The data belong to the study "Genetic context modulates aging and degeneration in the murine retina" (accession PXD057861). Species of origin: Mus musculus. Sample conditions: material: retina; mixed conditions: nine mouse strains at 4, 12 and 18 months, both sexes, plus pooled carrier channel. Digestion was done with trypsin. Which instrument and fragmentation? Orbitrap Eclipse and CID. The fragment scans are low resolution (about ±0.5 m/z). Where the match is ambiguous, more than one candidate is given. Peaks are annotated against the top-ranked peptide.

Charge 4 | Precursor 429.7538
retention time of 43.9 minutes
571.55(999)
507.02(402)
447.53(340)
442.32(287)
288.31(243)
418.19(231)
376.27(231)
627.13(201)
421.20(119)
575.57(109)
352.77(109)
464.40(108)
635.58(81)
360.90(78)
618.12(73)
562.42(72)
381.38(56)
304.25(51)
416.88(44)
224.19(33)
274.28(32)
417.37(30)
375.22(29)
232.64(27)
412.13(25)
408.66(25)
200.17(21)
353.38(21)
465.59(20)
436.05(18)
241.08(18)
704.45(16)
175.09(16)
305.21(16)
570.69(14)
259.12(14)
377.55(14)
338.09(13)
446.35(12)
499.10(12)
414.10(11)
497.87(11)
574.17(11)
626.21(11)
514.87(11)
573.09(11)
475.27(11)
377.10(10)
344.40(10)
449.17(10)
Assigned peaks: y3²⁺ +IK[+304.2071]R = 360.90; y5²⁺ +EY = 507.02; y6²⁺ +E = 571.55; y7²⁺ +Q = 635.58; b1 +[+304.2071]-A = 376.27; b2 +A = 447.53; b3 +Q = 575.57; b3²⁺ = 288.31; b4²⁺ +E = 352.77; b5²⁺ +E = 417.37; y7-H2O³⁺ = 418.19; b1 iso1 = 377.10
Best hit: [+304.2071]-AAQEEYIK[+304.2071]R (0.99)
Mods: a TMTpro tag on the N-terminus and a TMTpro tag on K8; Molecular formula: C64[13C]14H128N16[15N]4O22; Theoretical neutral mass: 1714.9863 Da; Precursor mass error: -0.1 ppm; Cleavages seen: 6 of 8; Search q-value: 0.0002; Stretches of unproven order: I7-R9